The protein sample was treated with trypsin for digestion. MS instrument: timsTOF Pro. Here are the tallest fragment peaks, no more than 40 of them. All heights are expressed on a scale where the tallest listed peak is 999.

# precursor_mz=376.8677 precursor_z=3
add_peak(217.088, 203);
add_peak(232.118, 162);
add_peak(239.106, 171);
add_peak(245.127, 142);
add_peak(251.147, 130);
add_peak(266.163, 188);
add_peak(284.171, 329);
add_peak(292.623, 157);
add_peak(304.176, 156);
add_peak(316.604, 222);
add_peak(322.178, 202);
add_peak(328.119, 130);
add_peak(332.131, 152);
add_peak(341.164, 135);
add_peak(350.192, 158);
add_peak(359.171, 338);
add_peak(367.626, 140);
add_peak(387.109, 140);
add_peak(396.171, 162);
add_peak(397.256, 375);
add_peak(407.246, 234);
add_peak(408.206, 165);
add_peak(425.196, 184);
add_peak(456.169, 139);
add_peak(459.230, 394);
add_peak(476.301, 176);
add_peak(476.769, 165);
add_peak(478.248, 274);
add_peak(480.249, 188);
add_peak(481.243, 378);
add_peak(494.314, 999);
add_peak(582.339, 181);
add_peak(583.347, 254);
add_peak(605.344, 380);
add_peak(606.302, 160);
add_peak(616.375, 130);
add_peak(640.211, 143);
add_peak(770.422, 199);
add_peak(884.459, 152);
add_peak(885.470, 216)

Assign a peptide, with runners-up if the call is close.
  FPNFEPLHK, confident

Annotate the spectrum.
- b2, 245.127
- y2-H2O, 266.163
- y2, 284.171
- b3-H2O, 341.164
- b3, 359.171
- y3, 397.256
- y4-H2O, 476.301
- y4, 494.314
- y5-H2O, 605.344
- y6, 770.422
- y7, 884.459

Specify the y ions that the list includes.
y2, y3, y4, y6 and y7.

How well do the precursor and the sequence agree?
From the calculated m/z, 376.8661, an error of +4.3 ppm follows.

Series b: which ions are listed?
b2 and b3.